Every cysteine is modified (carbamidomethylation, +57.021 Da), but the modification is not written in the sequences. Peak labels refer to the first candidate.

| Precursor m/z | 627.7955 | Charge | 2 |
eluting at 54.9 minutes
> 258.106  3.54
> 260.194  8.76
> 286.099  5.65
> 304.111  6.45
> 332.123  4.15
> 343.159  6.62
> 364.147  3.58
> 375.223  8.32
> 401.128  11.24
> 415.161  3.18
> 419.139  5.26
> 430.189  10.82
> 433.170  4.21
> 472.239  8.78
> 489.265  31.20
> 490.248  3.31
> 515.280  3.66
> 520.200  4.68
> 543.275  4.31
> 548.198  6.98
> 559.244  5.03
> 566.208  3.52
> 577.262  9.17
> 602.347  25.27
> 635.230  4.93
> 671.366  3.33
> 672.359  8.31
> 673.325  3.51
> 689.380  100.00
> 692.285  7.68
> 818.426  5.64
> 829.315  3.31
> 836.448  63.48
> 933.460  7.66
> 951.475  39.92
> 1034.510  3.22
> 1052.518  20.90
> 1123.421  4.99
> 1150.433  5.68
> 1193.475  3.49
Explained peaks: [(260.19, "y2"), (375.22, "y3"), (489.27, "y4"), (602.35, "y5"), (689.38, "y6"), (836.45, "y7"), (951.48, "y8"), (1052.52, "y9"), (304.11, "b3"), (419.14, "b4"), (566.21, "b5"), (472.24, "y4-NH3"), (671.37, "y6-H2O"), (672.36, "y6-NH3"), (933.46, "y8-H2O"), (1034.51, "y9-H2O"), (286.10, "b3-H2O"), (401.13, "b4-H2O"), (548.20, "b5-H2O"), (635.23, "b6-H2O"), (343.16, "internal IND"), (364.15, "internal TDF"), (430.19, "internal SIND")]
Top hit: SDTDFSINDLK, secure
Calculated mass: 1253.5776 Da
Residues whose order the peaks leave open: S1-D2, L10-K11

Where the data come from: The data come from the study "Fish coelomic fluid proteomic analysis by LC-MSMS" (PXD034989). Protease for the digest: trypsin. Acquisition instrument: timsTOF Pro.